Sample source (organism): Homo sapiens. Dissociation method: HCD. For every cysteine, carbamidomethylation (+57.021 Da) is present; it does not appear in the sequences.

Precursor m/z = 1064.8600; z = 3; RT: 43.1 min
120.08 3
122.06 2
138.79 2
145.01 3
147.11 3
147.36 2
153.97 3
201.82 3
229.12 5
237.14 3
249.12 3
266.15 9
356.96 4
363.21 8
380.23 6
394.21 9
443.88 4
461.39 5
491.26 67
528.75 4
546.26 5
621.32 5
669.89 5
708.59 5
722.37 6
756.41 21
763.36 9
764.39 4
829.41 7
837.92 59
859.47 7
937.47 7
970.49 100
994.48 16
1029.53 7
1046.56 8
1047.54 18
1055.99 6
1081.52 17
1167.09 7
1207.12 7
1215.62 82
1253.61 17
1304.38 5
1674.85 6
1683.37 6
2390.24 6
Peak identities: 147.11 is y1; 621.32 is y7; 722.37 is y8; 937.47 is y10; 994.48 is y11; 1081.52 is y12; 1674.85 is y18; 837.92 is y18 2+; 970.49 is y21 2+; 1167.09 is y25 2+; 1215.62 is y26 2+; 229.12 is b2; 763.36 is b7; 1253.61 is b12; 829.41 is y18-NH3 2+; 546.26 is b5-H2O; 249.12 is internal-TF; 266.15 is internal-PPA; 363.21 is internal-PPPA; 394.21 is internal-AQPP; 491.26 is internal-PPPAQ; 120.08 is imm(F)
Potential peptides:
1. N[Deamidated]LSTFAQPPPAQPPAPPASQLSGSQTGGSSSVK (prob. 85%)
2. something unlisted (prob. 15%)
PTMs: deamidation on N1
Calculated mass: 3191.5735 Da
Share of listed intensity explained: 76%
Bonds covered: 11 of 32
Source protein: Cyclin-dependent kinase 5 activator 1 (CDK5R1, Q15078)
Protein's organism: Homo sapiens
Observed mass: 3191.558 Da
Residues the ladder does not order: N1-L2, S3-Q7, P9-Q12, P13-A15, P16-L21, S24-Q25, G27-V32